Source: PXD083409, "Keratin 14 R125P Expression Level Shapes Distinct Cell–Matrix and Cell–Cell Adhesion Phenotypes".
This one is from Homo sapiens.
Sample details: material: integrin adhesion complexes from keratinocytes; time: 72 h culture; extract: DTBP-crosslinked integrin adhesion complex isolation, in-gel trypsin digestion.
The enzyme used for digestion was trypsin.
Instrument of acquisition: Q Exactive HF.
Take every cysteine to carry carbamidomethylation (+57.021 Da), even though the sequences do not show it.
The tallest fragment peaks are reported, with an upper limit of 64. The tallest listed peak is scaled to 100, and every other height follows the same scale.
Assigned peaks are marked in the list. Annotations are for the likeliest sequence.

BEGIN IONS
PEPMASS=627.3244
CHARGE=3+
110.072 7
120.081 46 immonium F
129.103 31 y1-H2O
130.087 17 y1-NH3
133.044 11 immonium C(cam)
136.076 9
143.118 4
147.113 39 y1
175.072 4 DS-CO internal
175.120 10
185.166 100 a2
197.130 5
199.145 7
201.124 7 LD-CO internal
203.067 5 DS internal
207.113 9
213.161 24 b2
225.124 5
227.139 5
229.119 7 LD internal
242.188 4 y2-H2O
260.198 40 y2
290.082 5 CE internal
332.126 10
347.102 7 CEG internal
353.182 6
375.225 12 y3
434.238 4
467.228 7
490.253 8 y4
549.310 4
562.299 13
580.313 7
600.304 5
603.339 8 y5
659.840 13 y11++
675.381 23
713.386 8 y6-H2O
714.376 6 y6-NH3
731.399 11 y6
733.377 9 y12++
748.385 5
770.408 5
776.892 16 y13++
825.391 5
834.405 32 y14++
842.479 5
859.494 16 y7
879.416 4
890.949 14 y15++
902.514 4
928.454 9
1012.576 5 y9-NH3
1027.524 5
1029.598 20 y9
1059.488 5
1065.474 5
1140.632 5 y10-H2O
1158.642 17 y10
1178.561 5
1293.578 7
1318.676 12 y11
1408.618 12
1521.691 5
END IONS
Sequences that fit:
1) VLDSFCEGLKQLDDLK [99%]
Molecular formula: C82H134N20O28S | Calculated monoisotopic mass: 1878.9397 Da | Explained intensity: 72% | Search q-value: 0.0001 | Source protein: Hemoglobin fetal subunit beta (P02081) | Residues: 66-81 | Order not fixed by the main ion series: G8-L9